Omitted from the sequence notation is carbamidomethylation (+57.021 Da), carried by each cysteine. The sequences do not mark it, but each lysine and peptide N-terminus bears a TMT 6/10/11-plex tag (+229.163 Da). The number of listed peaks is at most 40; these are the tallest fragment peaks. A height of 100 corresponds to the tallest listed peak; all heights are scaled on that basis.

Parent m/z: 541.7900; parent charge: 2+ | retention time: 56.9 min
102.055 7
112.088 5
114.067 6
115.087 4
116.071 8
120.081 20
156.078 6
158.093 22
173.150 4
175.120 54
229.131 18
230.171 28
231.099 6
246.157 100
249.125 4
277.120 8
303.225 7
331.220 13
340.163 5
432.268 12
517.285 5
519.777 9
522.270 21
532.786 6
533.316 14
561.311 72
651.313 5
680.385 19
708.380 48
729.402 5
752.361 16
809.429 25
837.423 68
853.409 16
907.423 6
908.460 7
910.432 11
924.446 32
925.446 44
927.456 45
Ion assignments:
mz,ion
175.120,y1
246.157,y2
522.270,y4
651.313,y5
752.361,y6
331.220,b1
432.268,b2
561.311,b3
708.380,b4
837.423,b5
908.460,b6
158.093,y1-NH3
229.131,y2-NH3
303.225,a1
533.316,a3
680.385,a4
809.429,a5
532.786,p-H2O²⁺
231.099,int. TE
249.125,int. EF-CO
277.120,int. EF
102.055,imm. E
112.088,imm. R-NH3
120.081,imm. F
230.171,intact tag
Sequences that fit:
1. TTEFEAR (confidence 99%)
Theoretical neutral mass: 1081.5607 Da
Matched intensity: 75%
Bonds covered: 6 of 6
Protein's organism: Desulfitobacterium hafniense
Observed mass: 1081.565 Da
Order not shown by the fragments: none

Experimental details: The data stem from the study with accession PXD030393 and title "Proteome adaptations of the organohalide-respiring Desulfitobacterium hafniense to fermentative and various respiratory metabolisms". Sample organism: Desulfitobacterium hafniense DCB-2. The sample: strain: DCB-2; material: cells; extract: OFF-Gel peptide fraction; fraction: 02. Protein cleavage by trypsin. Which instrument and fragmentation? Orbitrap Fusion Lumos and HCD.